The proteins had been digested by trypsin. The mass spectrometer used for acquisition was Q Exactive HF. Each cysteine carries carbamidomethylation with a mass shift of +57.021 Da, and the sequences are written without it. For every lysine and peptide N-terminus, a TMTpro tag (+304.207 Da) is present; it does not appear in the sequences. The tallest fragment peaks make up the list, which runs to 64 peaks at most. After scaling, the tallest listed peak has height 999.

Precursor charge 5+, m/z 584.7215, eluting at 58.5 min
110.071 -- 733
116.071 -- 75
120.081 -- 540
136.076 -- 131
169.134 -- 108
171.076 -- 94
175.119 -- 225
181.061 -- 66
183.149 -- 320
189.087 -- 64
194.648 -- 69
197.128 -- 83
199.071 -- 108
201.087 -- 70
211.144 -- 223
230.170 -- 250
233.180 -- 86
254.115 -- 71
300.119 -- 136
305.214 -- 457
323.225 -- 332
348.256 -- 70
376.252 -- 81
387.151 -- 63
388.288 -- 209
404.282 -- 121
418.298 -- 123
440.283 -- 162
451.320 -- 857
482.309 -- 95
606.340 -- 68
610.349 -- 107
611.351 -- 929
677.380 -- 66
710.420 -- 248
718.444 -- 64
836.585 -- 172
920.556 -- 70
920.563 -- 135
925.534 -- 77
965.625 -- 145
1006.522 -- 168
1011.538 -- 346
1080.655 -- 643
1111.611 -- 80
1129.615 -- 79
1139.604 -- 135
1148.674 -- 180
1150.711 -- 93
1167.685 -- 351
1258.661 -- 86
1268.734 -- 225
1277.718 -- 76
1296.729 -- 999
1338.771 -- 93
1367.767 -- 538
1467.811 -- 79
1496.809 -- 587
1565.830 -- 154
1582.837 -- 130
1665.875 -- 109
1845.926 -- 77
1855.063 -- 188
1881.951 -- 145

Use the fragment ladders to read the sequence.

The 5+ precursor ion, m/z 584.7215, has neutral mass 2918.571 Da.

Beginning at water plus a proton (19.018), read the y ions from the C-terminus:
y1 451.320: +432.302 = K(+304.21)
y2 611.351: +160.031 = C(+57.02)
y3 710.420: +99.069 = V
y5 920.556: +210.136 = perhaps L/I + P (order unknown)
The gap from the last y ion to the whole peptide (MH+) is 1999.02, which corresponds to a gap, left open

b series read N-terminus first; origin at a proton (1.007):
b1 404.282: +403.275 = V with the terminal +304.21
b2 836.585: +432.303 = K(+304.21)
b3 965.625: +129.040 = E
b4 1080.655: +115.030 = D
b5 1167.685: +87.030 = S
b6 1296.729: +129.044 = E
b7 1367.767: +71.038 = A
b8 1496.809: +129.042 = E

Joining the ladders at b 1496.809 and y 920.556: 503.22 = a gap, left open

From these steps alone: VKEDSEAE[gap 503.22][gap 210.136]VCK.

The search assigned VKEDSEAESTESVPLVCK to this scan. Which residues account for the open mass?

STESV weighs 503.223, for the gap of 503.22.
PL weighs 210.137, for the gap of 210.136.
Peptide mass: 2918.573 Da (calculated).

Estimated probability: 99%
Fragment ions:
  451.320 y1+
  611.351 y2+
  710.420 y3+
  920.556 y5+
  1258.661 y17++
  404.282 b1+
  836.585 b2+
  965.625 b3+
  1080.655 b4+
  1167.685 b5+
  1296.729 b6+
  1367.767 b7+
  1496.809 b8+
  1565.830 b9-H2O+
  1268.734 a6+
  169.134 internal VP-CO
  171.076 internal ST-H2O
  183.149 internal PL-CO
  189.087 internal ST
  197.128 internal VP
  201.087 internal EA
  211.144 internal PL
  677.380 internal KED
  305.214 cleaved tag